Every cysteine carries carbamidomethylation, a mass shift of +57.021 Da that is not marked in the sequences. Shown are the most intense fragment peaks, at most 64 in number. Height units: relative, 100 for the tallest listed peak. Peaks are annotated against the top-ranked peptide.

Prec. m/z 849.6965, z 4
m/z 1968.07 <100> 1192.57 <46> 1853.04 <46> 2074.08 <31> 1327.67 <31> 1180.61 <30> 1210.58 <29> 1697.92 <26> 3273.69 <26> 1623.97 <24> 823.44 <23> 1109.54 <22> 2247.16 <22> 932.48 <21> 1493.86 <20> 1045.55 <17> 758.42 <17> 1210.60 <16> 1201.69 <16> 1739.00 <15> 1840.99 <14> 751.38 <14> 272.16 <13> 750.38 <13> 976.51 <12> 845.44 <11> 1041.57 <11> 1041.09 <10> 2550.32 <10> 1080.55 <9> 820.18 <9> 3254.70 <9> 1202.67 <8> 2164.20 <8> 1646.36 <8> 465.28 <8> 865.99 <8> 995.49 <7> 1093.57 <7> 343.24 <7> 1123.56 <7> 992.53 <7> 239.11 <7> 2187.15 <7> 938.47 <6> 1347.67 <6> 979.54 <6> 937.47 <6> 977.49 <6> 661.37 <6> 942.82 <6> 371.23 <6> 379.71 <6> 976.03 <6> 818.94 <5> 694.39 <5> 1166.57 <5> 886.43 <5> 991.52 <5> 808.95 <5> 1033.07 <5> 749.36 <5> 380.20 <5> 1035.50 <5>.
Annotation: 661.37 (y6) | 758.42 (y7) | 379.71 (y7(2+)) | 845.44 (y8) | 932.48 (y9) | 1045.55 (y10) | 808.95 (y14(2+)) | 2074.08 (y18) | 2187.15 (y19) | 465.28 (b4) | 823.44 (b7) | 976.51 (b9-18) | 977.49 (b9-17) | 1192.57 (b11-17)
Best candidate: IITHPNFNGNTLDNDIM(ox)LIK(but)LSSPATLNSR (very low)

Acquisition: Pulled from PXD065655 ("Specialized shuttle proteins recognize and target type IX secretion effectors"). Sample species: Flavobacterium johnsoniae. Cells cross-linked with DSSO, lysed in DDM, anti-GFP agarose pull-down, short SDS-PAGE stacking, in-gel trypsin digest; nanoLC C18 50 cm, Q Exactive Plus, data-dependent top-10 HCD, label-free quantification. Conditions of this sample: strain: CJ1827 (streptomycin-resistant derivative of ATCC 17061); material: cell lysate; medium: Casitone Yeast Extract (CYE); extract: anti-GFP co-immunoprecipitation after DSSO cross-linking. The enzyme used for digestion was trypsin. Run on Q Exactive Plus. Where isotope peaks gave a fragment's charge, it was converted to its singly charged m/z.